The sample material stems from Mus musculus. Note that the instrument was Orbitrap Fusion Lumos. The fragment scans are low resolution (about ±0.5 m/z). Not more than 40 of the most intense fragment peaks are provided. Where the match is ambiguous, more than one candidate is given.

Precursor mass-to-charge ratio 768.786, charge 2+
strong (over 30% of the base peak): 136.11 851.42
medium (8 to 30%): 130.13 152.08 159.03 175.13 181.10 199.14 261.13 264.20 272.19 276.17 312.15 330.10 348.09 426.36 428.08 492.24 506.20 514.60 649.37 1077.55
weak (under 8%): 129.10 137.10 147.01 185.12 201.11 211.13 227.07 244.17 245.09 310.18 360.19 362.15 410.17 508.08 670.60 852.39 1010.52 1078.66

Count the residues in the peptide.
The peptide has 12 residues.

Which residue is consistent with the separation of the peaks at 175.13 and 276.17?
The peaks are 101.04 apart, matching threonine (T) with residue mass 101.05.

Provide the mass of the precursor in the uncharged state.
The neutral mass is 1535.557 Da, from (m/z − 1.00728) × 2.

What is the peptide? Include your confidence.
T[Phospho]PT[Phospho]PEPFDSETR
ID confidence: 99%

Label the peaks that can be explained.
y1 +R (175.13) | y2 +T (276.17) | y4 +SE (492.24) | y7 +PFD (851.42) | y7 2+ (426.36) | y9 +PE (1077.55) | b2-H3PO4 (181.10) | b2-H2O (261.13) | b3-H3PO4 (362.15) | y7 13C (852.39) | y9 13C (1078.66)

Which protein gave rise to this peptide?
Nuclear receptor-binding protein 2 (Nrbp2, Q91V36), residues 407 to 418.